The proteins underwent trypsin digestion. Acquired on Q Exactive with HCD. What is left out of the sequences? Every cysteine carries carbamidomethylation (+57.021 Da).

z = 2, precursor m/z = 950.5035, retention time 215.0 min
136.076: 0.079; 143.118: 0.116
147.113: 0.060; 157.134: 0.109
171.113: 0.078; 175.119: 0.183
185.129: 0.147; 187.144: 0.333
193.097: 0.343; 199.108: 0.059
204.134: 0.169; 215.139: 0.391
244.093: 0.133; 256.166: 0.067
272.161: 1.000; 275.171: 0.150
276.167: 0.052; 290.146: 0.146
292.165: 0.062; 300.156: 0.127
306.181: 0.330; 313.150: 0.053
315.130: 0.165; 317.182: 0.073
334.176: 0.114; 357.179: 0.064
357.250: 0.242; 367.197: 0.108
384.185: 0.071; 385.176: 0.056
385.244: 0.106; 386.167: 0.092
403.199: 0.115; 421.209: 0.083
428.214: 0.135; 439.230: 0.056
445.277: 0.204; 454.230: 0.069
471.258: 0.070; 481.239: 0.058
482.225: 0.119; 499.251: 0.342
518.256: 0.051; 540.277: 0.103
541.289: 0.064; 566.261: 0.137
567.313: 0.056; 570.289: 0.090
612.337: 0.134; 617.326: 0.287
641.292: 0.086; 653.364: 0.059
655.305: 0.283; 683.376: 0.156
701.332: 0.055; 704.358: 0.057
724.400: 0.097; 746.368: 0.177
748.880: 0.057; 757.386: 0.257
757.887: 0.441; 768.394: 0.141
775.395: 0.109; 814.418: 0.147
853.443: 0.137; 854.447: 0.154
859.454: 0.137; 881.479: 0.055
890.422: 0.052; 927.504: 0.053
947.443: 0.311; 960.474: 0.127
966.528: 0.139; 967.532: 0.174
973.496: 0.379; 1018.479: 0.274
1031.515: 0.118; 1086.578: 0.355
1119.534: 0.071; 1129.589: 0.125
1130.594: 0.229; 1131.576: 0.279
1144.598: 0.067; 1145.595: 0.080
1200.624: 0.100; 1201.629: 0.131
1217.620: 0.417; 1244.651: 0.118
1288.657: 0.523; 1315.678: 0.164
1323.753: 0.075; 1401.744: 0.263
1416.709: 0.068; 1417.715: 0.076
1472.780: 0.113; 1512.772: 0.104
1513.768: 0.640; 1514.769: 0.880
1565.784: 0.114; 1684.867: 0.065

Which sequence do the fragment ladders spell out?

Precursor m/z = 950.5035, charge = 2+, neutral mass = 1898.992 Da.

We read the y series from the C-terminus, starting from water plus a proton (19.018):
y1 147.113: +128.095 = K
y2 204.134: +57.021 = G
y3 275.171: +71.037 = A
y5 445.277: +170.106 = perhaps A + V, or G + L/I (order unknown)
y7 617.326: +172.049 = perhaps D + G (order unknown)
y8 746.368: +129.042 = E
y9 859.454: +113.086 = L/I
y10 973.496: +114.042 = N
y11 1086.578: +113.082 = L/I
y12 1217.620: +131.042 = M
y13 1288.657: +71.037 = A
y14 1401.744: +113.087 = L/I
y15 1472.780: +71.036 = A
Interval from the last y ion to the full peptide (MH+): 427.22 = a gap of unknown composition

Starting from a proton (1.007), the b series reads from the N-terminus:
b2 185.129: +184.122 = perhaps A + L/I (order unknown)
b3 300.156: +115.027 = D
b4 428.214: +128.058 = Q
b5 499.251: +71.037 = A
b6 612.337: +113.086 = L/I
b7 683.376: +71.039 = A
b8 814.418: +131.042 = M
b9 927.504: +113.086 = L/I

Sequence with mass gaps: {184.122}DQALAMLNLE{172.049}{170.106}AGK. L stands for leucine or isoleucine, which have the same mass.

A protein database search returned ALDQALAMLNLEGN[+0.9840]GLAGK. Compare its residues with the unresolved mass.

The gap of 184.122 is AL, calculated 184.121.
The gap of 172.049 is GN[+0.9840], calculated 172.048.
The gap of 170.106 is GL, calculated 170.106.
Calculated mass 1898.977 Da; observed 1898.992 Da.

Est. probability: 0.90
Labelled peaks:
147.11 → y1
157.13 → a2
185.13 → b2
204.13 → y2
256.17 → int(ALA)
272.16 → a3
275.17 → y3
300.16 → b3
315.13 → int(DQA)
357.18 → int(LDQ)
428.21 → b4
445.28 → y5
471.26 → a5
481.24 → b5-H2O
482.23 → b5-NH3
499.25 → b5
612.34 → b6
617.33 → y7
683.38 → b7
746.37 → y8
814.42 → b8
859.45 → y9
927.50 → b9
973.50 → y10
1086.58 → y11
1217.62 → y12
1288.66 → y13
1401.74 → y14
1472.78 → y15